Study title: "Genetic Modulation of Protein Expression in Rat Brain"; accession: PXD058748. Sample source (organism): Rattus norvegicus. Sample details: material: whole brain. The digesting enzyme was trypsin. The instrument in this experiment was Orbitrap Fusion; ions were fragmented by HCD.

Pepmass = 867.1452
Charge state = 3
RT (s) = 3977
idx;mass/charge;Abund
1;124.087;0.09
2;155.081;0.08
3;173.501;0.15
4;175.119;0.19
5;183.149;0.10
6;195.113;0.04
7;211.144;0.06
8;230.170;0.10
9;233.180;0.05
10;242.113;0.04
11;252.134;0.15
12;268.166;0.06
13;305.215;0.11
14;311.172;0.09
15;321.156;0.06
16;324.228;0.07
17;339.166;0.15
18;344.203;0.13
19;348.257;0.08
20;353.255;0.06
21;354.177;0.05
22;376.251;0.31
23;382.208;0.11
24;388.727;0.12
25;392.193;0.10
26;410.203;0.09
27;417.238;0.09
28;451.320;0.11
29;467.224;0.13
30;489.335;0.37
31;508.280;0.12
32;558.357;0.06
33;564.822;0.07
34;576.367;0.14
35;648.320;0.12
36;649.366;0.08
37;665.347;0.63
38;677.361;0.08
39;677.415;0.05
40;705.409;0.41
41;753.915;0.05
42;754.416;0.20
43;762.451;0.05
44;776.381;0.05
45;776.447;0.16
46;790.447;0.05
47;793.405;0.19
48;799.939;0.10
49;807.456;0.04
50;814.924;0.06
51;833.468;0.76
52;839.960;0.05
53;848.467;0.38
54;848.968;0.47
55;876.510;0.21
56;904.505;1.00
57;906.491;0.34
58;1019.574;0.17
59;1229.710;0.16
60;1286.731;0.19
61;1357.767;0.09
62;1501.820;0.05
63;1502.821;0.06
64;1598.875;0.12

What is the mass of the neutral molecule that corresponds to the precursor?
Applying (m/z − 1.00728) × 3 yields 2598.414 Da.

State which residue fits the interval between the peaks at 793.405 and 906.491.
Delta = 113.086; match: leucine or isoleucine (L/I) (residue mass 113.084).

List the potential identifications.
[TMTpro]-AISEAGAPPGSAGPLLLQPQQHR - high, 99%

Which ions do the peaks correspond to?
155.081 -> internal-PG, 175.119 -> y1, 183.149 -> internal-PL-CO, 195.113 -> internal-PP, 211.144 -> internal-PL, 242.113 -> internal-PGS, 252.134 -> internal-PPG, 268.166 -> internal-GPL, 305.215 -> tag ion, 324.228 -> internal-PLL, 339.166 -> internal-PPGS, 348.257 -> a1, 354.177 -> internal-QPQ, 376.251 -> b1, 410.203 -> internal-PPGSA, 467.224 -> internal-PPGSAG, 489.335 -> b2, 558.357 -> b3-H2O, 576.367 -> b3, 648.320 -> y5-NH3, 665.347 -> y5, 677.415 -> a4, 705.409 -> b4, 776.381 -> y6-NH3, 776.447 -> b5, 793.405 -> y6, 799.939 -> y15++, 833.468 -> b6, 839.960 -> y16-NH3++, 848.467 -> y16++, 848.968 -> y16++ isotope, 876.510 -> a7, 904.505 -> b7, 906.491 -> y7, 1019.574 -> y8, 1229.710 -> y10, 1286.731 -> y11, 1357.767 -> y12, 1501.820 -> y14, 1502.821 -> y14 isotope, 1598.875 -> y15

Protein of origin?
Transmembrane protein 121B (Tmem121b, M0R697), residues 548 to 570 (not unique: other genes encoding it, 1).

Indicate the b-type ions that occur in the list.
b1, b2, b3, b4, b5, b6 and b7.

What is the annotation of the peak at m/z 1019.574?
That peak, m/z 1019.574, is y8: the last 8 residues (LLQPQQHR), charge 1+.

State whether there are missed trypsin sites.
None present.